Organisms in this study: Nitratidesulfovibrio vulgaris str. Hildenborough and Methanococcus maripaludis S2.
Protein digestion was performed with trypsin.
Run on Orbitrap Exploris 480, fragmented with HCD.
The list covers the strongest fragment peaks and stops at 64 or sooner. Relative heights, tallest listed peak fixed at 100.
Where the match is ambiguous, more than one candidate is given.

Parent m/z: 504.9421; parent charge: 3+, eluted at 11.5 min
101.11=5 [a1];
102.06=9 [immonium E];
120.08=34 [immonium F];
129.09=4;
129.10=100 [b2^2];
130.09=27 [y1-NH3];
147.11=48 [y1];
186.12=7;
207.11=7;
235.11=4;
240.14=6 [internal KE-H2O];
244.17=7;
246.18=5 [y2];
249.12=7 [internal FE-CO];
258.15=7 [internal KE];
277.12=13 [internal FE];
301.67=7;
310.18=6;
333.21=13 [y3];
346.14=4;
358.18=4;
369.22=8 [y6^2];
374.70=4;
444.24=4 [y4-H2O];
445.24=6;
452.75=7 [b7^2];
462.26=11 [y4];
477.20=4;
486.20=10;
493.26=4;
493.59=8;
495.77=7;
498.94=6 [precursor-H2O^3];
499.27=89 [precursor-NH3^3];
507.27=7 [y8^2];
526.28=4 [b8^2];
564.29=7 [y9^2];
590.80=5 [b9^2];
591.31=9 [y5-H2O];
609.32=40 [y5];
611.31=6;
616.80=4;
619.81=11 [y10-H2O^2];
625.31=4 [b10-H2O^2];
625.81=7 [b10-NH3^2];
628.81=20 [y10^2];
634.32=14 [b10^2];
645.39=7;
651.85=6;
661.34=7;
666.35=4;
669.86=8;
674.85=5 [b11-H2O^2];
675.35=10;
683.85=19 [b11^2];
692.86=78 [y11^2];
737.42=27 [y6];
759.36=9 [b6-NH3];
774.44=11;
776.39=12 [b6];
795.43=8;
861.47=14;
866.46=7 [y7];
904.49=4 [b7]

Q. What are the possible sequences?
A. KKENFEKFESVK
Match confidence: 99%

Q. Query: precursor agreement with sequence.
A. The calculated m/z equals 504.9401; accordingly, the error equals +4.0 ppm.